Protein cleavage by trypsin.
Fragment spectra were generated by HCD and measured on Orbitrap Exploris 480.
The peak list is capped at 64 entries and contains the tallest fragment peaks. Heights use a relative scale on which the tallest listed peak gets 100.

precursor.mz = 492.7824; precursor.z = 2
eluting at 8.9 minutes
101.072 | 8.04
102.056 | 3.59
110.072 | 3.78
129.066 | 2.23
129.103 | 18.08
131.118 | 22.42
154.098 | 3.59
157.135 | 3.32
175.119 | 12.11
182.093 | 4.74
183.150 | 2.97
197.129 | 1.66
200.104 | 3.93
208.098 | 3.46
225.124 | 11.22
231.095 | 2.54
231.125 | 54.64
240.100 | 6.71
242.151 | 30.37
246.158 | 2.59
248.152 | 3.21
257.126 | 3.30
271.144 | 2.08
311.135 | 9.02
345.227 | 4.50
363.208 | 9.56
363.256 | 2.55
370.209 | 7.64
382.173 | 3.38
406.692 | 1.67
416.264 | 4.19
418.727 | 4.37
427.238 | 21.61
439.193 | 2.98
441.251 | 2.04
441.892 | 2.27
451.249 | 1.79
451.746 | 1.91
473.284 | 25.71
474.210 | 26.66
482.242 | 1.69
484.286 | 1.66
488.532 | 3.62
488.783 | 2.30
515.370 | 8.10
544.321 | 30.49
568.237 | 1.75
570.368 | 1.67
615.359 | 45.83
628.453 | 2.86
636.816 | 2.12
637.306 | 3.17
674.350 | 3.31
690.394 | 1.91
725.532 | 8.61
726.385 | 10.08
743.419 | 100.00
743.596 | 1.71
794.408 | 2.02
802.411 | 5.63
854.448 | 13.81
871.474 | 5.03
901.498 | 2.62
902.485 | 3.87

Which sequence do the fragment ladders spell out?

A neutral mass of 983.550 Da follows from the precursor at m/z 492.7824 with charge 2+.

y series from the C-terminal end, starting value H2O + H+ (19.018):
y1 175.119: +156.101 = R
y2 246.158: +71.039 = A
y3 345.227: +99.069 = V
y4 416.264: +71.037 = A
y5 473.284: +57.020 = G
y6 544.321: +71.037 = A
y7 615.359: +71.038 = A
y8 743.419: +128.060 = Q
y9 871.474: +128.055 = Q
What remains between the final y ion and the whole peptide (MH+)? 113.08 = L/I

The b series goes from the N-terminus, and its starting value is a proton (1.007):
b2 242.151: +241.144 = a gap, perhaps L/I + Q
b3 370.209: +128.058 = Q
b4 441.251: +71.042 = A

It matches IQQAAGAVAR, which is 983.551 Da by calculation. Note that the steps do not separate L from I.

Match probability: 90%
Peak labels:
y8 743.419
y7 615.359
y6 544.321
b2 242.151
y5 473.284
y9-NH3 854.448
y1 175.119
b2-NH3 225.124
y8-NH3 726.385
immonium Q 101.072
b3 370.209
y9 871.474
y3 345.227
y4 416.264
internal QA 200.104
internal QQ 257.126
y2 246.158
internal AG 129.066
b4 441.251